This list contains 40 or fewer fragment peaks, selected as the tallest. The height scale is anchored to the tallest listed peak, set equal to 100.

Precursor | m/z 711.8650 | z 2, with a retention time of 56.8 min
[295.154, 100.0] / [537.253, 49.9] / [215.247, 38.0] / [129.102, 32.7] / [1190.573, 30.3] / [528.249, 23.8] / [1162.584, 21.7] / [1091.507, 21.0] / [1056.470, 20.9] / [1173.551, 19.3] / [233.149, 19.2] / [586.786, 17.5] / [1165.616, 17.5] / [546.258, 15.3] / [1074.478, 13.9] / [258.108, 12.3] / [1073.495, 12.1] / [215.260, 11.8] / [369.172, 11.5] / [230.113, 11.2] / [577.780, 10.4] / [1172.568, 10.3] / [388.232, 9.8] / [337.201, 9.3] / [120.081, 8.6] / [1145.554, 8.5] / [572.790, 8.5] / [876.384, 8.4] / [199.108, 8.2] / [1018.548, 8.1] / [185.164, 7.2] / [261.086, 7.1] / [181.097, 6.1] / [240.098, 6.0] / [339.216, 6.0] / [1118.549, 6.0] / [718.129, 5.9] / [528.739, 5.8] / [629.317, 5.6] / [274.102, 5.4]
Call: QEFTGRSSPTVIT
Match confidence: 90%
Mods: none
Elemental formula: C61H99N17O22
Calculated mass: 1421.7151 Da
Mass error: +0.3 ppm
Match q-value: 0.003
Observed mass: 1421.715 Da
What each peak is:
  120.081 Imm-F
  181.097 internal PT-H2O
  199.108 internal PT
  230.113 a2
  233.149 y2
  240.098 b2-H2O
  258.108 b2
  537.253 b10-H2O 2+
  546.258 b10 2+
  586.786 b11-H2O 2+
  876.384 b8-NH3
  1018.548 y10
  1073.495 b10-H2O
  1074.478 b10-NH3
  1091.507 b10
  1162.584 a11
  1165.616 y11
  1172.568 b11-H2O
  1173.551 b11-NH3
  1190.573 b11

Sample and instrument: Source species: Arabidopsis thaliana. Sample conditions: strain: Col-0; material: leaf (rosette); time: 6 weeks; extract: TCA/acetone extract, SCX peptide enrichment. For digestion, trypsin was used. The experiment used Q Exactive HF-X as its mass spectrometer.